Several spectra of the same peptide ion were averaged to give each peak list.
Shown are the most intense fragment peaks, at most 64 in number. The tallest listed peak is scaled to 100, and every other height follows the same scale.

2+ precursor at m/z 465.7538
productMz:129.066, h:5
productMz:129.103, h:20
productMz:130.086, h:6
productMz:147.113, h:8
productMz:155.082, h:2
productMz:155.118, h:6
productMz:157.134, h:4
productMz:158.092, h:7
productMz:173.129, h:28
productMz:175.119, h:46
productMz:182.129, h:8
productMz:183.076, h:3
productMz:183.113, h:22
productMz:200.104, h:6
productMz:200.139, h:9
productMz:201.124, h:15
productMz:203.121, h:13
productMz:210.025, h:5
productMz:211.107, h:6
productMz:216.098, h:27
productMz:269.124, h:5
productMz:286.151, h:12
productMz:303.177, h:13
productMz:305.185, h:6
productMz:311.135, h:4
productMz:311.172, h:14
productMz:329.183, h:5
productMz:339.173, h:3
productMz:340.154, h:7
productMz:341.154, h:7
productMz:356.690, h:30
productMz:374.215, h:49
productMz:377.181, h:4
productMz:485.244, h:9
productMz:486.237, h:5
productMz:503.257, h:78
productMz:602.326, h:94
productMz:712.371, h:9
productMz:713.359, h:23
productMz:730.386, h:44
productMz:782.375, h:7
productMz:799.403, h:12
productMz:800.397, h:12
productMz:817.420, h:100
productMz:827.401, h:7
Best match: ISQVEAQR
Probability correct: 99%
Mods: none; Theoretical neutral mass: 929.4930 Da; Protein: Metalloprotease PmbA (pmbA, P0AFK0); Protein positions: 8-15; Organism: Escherichia coli
Peak annotations: y1-17 at 158.092, a2 at 173.129, y1 at 175.119, b2-18 at 183.113, int AQ at 200.104, b2 at 201.124, int SQ at 216.098, y2-17 at 286.151, y2 at 303.177, b3-18 at 311.172, b3 at 329.183, y6-18(2+) at 356.690, y3 at 374.215, y4-18 at 485.244, y4 at 503.257, y5 at 602.326, y6-18 at 712.371, y6-17 at 713.359, y6 at 730.386, y7-18 at 799.403, y7-17 at 800.397, y7 at 817.420

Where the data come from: The sample comes from Escherichia coli. Precursor fragmentation: HCD.